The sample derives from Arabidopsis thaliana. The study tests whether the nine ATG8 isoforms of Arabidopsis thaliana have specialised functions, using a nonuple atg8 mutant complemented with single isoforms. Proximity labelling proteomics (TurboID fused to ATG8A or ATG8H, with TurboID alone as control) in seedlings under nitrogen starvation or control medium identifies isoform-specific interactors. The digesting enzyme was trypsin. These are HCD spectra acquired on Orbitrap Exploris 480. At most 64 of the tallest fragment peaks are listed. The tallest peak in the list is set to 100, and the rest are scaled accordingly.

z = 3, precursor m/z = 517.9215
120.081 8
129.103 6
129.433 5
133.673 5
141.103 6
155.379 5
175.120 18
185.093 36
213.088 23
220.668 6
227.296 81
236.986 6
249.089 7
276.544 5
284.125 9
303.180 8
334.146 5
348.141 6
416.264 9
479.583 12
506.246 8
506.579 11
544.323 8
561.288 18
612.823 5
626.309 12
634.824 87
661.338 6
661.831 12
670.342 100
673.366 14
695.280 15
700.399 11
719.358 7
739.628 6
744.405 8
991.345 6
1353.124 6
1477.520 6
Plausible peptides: unknown
Precursor neutral mass: 1550.743 Da